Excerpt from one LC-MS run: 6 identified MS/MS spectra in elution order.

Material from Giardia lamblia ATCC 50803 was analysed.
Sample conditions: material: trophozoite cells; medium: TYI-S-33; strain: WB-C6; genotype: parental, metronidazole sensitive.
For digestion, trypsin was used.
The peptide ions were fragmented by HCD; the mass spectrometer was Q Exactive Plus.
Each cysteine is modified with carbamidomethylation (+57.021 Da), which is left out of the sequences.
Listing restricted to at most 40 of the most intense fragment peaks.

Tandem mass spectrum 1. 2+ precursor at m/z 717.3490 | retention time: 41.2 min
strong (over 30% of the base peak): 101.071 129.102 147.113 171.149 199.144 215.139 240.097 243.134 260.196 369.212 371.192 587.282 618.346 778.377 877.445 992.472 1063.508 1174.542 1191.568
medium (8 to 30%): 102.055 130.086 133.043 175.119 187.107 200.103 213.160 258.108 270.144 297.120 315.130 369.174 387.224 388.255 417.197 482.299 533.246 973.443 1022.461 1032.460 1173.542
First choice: IEQADVCTEQLK
Probability: 0.99
Marked peaks: y1 (147.113), y2 (260.196), y3 (388.255), y5 (618.346), y6 (778.377), y7 (877.445), y8 (992.472), y9 (1063.508), y10 (1191.568), b2 (243.134), b3 (371.192), y1-H2O (129.102), y1-NH3 (130.086), y10-NH3 (1174.542), y10-H2O^2+ (587.282), a2 (215.139), internal-QA (200.103), internal-EQ-H2O (240.097), internal-EQ (258.108), internal-QAD (315.130), imm(Q) (101.071), imm(E) (102.055), imm(C(cam)) (133.043)

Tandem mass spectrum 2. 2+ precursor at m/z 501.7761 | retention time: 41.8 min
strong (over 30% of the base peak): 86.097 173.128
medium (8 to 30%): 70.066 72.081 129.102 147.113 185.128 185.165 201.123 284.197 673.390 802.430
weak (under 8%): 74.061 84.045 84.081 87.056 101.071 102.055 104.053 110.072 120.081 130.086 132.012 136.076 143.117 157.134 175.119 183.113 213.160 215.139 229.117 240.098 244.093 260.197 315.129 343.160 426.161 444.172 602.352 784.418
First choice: SLEANEVLK
Probability: 0.99
Marked peaks: y1 (147.113), y2 (260.197), y5 (602.352), y6 (673.390), y7 (802.430), b2 (201.123), y1-H2O (129.102), y1-NH3 (130.086), y7-H2O (784.418), b2-H2O (183.113), a2 (173.128), internal-VL-CO (185.165), internal-VL (213.160), internal-EV (229.117), internal-NE (244.093), internal-EAN (315.129), internal-NEV (343.160), internal-EANE (444.172), imm(V) (72.081), imm(E-H2O) (84.045), imm(K-NH3) (84.081), imm(L/I) (86.097), imm(N) (87.056), imm(E) (102.055)

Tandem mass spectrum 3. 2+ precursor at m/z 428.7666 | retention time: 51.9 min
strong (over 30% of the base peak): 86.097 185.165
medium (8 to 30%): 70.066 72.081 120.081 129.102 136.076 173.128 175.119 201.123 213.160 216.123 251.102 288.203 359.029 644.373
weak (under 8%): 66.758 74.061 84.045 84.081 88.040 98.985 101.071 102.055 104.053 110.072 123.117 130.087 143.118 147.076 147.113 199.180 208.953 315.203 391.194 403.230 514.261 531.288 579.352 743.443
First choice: LVIQDLR
Probability: 0.99
Marked peaks: y1 (175.119), y2 (288.203), y3 (403.230), y4 (531.288), y5 (644.373), y6 (743.443), b2 (213.160), y4-NH3 (514.261), a2 (185.165), imm(V) (72.081), imm(Q-NH3) (84.045), imm(L/I) (86.097), imm(D) (88.040), imm(Q) (101.071)

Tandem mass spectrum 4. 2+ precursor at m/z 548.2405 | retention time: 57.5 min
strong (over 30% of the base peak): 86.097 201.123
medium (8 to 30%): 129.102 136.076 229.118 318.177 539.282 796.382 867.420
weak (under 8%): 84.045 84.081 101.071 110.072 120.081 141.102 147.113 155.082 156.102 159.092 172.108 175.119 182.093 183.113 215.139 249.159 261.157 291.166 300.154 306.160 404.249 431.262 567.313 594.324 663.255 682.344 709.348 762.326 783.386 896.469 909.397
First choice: WFVDDEER
Probability: 0.90
Marked peaks: y1 (175.119), y5 (663.255), y6 (762.326), y7 (909.397), a2 (306.160), imm(E-H2O) (84.045), imm(F) (120.081), imm(W) (159.092)

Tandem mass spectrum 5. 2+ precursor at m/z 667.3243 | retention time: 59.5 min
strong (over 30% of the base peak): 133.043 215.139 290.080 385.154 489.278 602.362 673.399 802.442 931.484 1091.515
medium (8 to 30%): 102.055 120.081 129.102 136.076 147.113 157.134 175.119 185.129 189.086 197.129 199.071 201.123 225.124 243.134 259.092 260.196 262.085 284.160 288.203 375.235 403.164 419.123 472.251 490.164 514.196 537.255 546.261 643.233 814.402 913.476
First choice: ELCEEAINSIR
Probability: 0.99
Marked peaks: y1 (175.119), y2 (288.203), y3 (375.235), y4 (489.278), y5 (602.362), y6 (673.399), y7 (802.442), y8 (931.484), y9 (1091.515), y9^2+ (546.261), b2 (243.134), b3 (403.164), y4-NH3 (472.251), y8-H2O (913.476), y9-H2O^2+ (537.255), b2-H2O (225.124), b3-H2O (385.154), b4-H2O (514.196), b5-H2O (643.233), a1 (102.055), a2 (215.139), internal-AI-CO (157.134), internal-AI (185.129), internal-SI (201.123), internal-EE (259.092), internal-CE-CO (262.085), internal-CE (290.080), internal-CEE (419.123), imm(C(cam)) (133.043)

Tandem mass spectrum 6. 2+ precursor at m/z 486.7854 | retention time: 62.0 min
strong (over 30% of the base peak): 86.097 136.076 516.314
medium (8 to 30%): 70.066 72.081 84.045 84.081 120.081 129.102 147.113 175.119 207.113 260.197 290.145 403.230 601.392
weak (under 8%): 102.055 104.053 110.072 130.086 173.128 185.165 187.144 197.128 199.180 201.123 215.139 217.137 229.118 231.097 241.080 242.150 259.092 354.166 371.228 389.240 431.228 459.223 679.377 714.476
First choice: EELLVEIK
Probability: 0.99
Marked peaks: y1 (147.113), y2 (260.197), y3 (389.240), y5 (601.392), y6 (714.476), b2 (259.092), y1-H2O (129.102), y1-NH3 (130.086), y3-H2O (371.228), b2-H2O (241.080), b3-H2O (354.166), a1 (102.055), a2 (231.097), imm(V) (72.081), imm(E-H2O) (84.045), imm(K-NH3) (84.081), imm(L/I) (86.097)